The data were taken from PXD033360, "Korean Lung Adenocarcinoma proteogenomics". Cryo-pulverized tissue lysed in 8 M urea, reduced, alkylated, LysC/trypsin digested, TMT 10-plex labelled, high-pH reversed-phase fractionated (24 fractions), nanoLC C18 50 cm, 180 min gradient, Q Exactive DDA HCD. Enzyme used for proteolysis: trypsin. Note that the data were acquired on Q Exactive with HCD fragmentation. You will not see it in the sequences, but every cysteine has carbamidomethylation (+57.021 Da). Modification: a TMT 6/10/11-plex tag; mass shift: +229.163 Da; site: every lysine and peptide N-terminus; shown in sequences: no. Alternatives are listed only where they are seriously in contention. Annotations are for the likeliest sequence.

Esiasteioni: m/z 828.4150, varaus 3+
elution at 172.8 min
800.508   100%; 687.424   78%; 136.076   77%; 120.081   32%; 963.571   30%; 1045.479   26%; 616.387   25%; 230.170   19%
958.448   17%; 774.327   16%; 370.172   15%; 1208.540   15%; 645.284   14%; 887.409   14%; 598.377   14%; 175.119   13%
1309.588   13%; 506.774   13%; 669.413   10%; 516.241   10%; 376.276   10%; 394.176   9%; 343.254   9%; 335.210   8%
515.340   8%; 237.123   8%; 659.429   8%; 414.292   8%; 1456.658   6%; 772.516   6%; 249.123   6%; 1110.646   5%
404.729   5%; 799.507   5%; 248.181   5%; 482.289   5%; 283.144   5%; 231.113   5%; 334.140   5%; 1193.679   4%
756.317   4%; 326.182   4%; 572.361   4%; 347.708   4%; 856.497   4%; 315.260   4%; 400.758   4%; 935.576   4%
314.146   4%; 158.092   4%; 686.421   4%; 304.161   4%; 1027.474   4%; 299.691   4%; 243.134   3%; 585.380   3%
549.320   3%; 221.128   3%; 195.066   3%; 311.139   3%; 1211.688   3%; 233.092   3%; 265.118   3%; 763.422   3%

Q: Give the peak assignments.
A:
mz,ion
175.119,y1+
304.161,y2+
343.254,b1+
414.292,b2+
515.340,b3+
616.387,b4+
687.424,b5+
800.508,b6+
963.571,b7+
1110.646,b8+
1211.688,b9+
158.092,y1-NH3+
516.241,y4-CH4SO+
645.284,y5-CH4SO+
774.327,y6-CH4SO+
887.409,y7-CH4SO+
958.448,y8-CH4SO+
1045.479,y9-CH4SO+
1208.540,y10-CH4SO+
1309.588,y11-CH4SO+
1456.658,y12-CH4SO+
598.377,b4-H2O+
669.413,b5-H2O+
1193.679,b9-H2O+
315.260,a1+
659.429,a5+
772.516,a6+
935.576,a7+
221.128,int. FT-CO
231.113,int. FT-H2O
237.123,int. TY-CO
243.134,int. LE
249.123,int. FT
265.118,int. TY
283.144,int. YF-CO
311.139,int. YF
120.081,imm. F
136.076,imm. Y
230.170,whole tag

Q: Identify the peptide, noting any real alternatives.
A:
  LATTALYFTYSALEEEM[Oxidation]ER	99%